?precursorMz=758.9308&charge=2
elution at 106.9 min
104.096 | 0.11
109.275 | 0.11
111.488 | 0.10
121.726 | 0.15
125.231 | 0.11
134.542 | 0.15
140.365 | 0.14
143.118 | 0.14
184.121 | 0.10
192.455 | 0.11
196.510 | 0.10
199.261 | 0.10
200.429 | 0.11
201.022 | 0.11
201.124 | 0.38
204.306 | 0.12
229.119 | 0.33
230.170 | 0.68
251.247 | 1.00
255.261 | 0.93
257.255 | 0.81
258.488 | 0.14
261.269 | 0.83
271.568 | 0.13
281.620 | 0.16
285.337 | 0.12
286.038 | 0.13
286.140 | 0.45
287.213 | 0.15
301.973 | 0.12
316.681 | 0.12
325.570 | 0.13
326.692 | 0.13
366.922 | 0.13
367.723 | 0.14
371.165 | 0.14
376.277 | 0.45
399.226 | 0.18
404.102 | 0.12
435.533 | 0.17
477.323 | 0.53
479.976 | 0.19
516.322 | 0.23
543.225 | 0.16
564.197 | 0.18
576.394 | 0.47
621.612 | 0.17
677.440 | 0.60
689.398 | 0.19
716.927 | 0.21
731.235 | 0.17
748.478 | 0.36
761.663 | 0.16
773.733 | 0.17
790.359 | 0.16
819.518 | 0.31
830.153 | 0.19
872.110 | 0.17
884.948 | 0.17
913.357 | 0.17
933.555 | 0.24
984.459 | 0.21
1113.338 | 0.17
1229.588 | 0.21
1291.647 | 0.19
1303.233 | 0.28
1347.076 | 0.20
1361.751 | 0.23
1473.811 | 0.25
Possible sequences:
  DLGLANNAATVTK[+229.1629] (99%)
PTMs: a TMT 6/10/11-plex tag on K13; Formula: C62[13C]4H114N17[15N]O22; Bond coverage: 10 of 12; From protein: 3-hydroxyisobutyrate dehydrogenase (MGAL_10B085375, A0A8B6EHW7)
What each peak is:
201.124 a2+
229.119 b2+
230.170 intact tag
286.140 b3+
371.165 internal ANNA
376.277 y1+
399.226 b4+
477.323 y2+
576.394 y3+
677.440 y4+
748.478 y5+
819.518 y6+
933.555 y7+

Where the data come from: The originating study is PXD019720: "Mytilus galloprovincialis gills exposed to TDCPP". The sample is from Mytilus galloprovincialis. Conditions of this sample: run type: fraction series; material: gills; mixed conditions: control, solvent control (acetone) and TDCPP 10 µg/L at 7 and 28 days; extract: high pH reversed-phase peptide fraction; fraction: fraction 3. The proteins underwent trypsin digestion. MS used: LTQ Orbitrap Elite.